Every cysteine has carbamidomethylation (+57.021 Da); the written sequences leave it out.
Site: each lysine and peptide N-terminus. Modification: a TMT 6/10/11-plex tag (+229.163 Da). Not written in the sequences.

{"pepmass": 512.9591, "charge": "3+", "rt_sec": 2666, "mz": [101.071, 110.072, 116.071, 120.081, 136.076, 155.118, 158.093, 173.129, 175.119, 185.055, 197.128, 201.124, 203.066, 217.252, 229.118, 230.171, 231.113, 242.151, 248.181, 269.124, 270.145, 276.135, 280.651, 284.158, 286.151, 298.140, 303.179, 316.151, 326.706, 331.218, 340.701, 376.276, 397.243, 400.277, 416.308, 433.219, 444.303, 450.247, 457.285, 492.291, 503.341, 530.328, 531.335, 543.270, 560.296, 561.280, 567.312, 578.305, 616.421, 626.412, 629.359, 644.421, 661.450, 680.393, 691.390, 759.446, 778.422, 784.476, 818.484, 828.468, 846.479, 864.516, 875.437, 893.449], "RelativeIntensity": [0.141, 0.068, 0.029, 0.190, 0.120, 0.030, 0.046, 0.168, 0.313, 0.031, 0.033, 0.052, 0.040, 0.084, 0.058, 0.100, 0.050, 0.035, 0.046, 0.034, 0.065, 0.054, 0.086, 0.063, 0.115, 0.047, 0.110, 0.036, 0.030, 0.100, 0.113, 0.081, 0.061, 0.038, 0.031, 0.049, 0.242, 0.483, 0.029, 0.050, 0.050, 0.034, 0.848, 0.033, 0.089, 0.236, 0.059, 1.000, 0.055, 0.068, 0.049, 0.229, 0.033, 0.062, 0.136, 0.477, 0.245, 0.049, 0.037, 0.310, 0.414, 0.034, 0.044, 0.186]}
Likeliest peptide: TLSIDSIQFQR (very high)
Modified residues: only the fixed ones; Formula: C65[13C]4H114N17[15N]O21; Theoretical neutral mass: 1535.8510 Da; Precursor error: +2.9 ppm; Explained intensity: 82%; Bonds covered: 10 of 10; Protein match: Carnitine O-palmitoyltransferase 2, mitochondrial (Cpt2, P18886); Residues: 440-450; Measured neutral mass: 1535.855 Da
Peak labels: 175.119 -> y1 | 303.179 -> y2 | 450.247 -> y3 | 578.305 -> y4 | 691.390 -> y5 | 778.422 -> y6 | 893.449 -> y7 | 331.218 -> b1 | 444.303 -> b2 | 531.335 -> b3 | 644.421 -> b4 | 759.446 -> b5 | 846.479 -> b6 | 158.093 -> y1-NH3 | 286.151 -> y2-NH3 | 433.219 -> y3-NH3 | 560.296 -> y4-H2O | 561.280 -> y4-NH3 | 875.437 -> y7-H2O | 626.412 -> b4-H2O | 828.468 -> b6-H2O | 416.308 -> a2 | 503.341 -> a3 | 616.421 -> a4 | 818.484 -> a6 | 173.129 -> internal-LS-CO | 185.055 -> internal-DS-H2O | 201.124 -> internal-LS | 203.066 -> internal-DS | 229.118 -> internal-ID | 242.151 -> internal-IQ | 276.135 -> internal-QF | 298.140 -> internal-SID-H2O | 316.151 -> internal-SID | 101.071 -> imm. Q | 120.081 -> imm. F | 230.171 -> whole tag

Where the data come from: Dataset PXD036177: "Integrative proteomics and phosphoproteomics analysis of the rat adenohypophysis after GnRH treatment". Species: Rattus norvegicus. Sample details: material: adenohypophysis; multiplexed conditions: negative control and GnRH (gonadorelin) treated. Digestion enzyme: trypsin. Precursors were fragmented using HCD; instrument: Q Exactive HF.